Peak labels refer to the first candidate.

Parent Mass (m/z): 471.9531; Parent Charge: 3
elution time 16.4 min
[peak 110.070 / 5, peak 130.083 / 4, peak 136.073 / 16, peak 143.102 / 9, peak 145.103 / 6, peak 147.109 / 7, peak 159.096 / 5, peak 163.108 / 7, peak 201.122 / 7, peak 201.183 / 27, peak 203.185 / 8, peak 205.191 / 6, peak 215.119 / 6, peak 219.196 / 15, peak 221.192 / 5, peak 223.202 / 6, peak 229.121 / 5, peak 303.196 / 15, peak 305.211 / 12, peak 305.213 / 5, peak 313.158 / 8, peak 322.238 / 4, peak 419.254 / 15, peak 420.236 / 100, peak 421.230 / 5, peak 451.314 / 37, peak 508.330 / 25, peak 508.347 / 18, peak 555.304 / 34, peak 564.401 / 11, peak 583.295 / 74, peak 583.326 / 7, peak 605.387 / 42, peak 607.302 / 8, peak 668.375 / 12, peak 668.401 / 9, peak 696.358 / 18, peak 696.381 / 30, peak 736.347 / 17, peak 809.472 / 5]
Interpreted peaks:
* 451.314 = y1
* 508.330 = y2
* 605.387 = y3
* 303.196 = y3++
* 420.236 = b1
* 583.295 = b2
* 696.381 = b3
* 809.472 = b4
* 555.304 = a2
* 136.073 = Y immonium
* 305.211 = whole tag
Best hit: (itraq8)-DYIIPGK(itraq8) [secure, 99%]
Modified residues: an iTRAQ 8-plex tag on the N-terminus and an iTRAQ 8-plex tag on K7
Molecular formula: C52[13C]14H108N14[15N]2O17
Calculated mass: 1412.8489 Da
Precursor error: -8.1 ppm
Share of listed intensity explained: 59%
Bond coverage: 6 of 6
Measured neutral mass: 1412.837 Da

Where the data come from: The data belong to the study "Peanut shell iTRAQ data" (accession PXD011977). Material from Arachis hypogaea was analysed. Sample conditions: run type: fraction series; material: shell; extract: high-pH reversed-phase peptide fraction; itraq channels: mixed treatment conditions. The peptides come from proteins digested with trypsin. Acquired on TripleTOF 5600.